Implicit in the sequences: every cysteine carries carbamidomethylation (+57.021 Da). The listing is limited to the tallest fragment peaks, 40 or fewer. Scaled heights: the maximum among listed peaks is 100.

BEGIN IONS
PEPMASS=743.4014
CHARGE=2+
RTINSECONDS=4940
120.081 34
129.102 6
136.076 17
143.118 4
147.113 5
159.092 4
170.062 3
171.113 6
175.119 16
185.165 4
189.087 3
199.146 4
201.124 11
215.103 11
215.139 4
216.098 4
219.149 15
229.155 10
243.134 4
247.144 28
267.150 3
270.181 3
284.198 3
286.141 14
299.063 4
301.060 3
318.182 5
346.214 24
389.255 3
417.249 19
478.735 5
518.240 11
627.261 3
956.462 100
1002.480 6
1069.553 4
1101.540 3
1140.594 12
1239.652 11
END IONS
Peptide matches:
- FVVAIPNNLPMDR, almost certain, 99%
Formula: C67H108N18O18S
Calculated mass: 1484.7810 Da
Intensity explained: 71%
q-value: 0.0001
Protein match: Enoyl reductase (ER) domain-containing protein (LOC101249426, A0A3Q7FMR9)
Neutral mass: 1484.788 Da
Order taken from the database: F1-V2, P6-L9, P10-D12
Ion assignments: imm F (120.081), internal-VA-28 (143.118), internal-VA (171.113), y1 (175.119), internal-VV (199.146), a2 (219.149), b2 (247.144), internal-VVA (270.181), internal-VAI (284.198), b3 (346.214), a4 (389.255), b4 (417.249), y8(2+) (478.735), y4 (518.240), y8 (956.462), y9 (1069.553), y10 (1140.594), y11 (1239.652)

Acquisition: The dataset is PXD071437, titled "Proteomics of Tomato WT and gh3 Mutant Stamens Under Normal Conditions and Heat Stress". The analysed material came from Solanum lycopersicum. Proteolysis: trypsin. Recorded on Q Exactive.